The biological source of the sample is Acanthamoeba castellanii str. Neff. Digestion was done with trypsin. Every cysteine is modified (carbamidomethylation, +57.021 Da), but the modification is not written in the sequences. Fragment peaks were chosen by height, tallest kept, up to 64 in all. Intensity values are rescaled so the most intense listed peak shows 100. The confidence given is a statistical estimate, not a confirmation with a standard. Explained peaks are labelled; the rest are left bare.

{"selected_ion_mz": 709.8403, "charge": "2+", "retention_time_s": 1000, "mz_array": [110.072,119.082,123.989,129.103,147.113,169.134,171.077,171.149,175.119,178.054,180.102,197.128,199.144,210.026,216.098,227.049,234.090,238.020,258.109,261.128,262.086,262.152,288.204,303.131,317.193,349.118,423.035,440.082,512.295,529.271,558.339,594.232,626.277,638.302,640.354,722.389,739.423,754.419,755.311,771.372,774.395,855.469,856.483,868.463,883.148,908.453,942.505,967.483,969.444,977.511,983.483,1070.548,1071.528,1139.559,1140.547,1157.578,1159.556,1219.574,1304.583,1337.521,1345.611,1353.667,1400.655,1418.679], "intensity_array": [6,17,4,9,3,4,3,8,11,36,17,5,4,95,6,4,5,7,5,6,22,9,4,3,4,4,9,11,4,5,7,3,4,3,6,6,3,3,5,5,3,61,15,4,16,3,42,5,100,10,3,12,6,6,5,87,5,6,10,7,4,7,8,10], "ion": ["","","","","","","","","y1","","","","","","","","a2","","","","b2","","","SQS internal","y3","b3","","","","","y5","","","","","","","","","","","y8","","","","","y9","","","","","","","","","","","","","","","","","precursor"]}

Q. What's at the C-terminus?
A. R (arginine).

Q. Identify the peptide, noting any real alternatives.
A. {"TCSQSPAELQAAR": 0.99}

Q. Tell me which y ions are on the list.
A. y1, y3, y5, y8 and y9.

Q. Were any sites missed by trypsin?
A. No.

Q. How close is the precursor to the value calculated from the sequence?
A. The theoretical value, m/z 709.8383, yields a relative error of +2.9 ppm.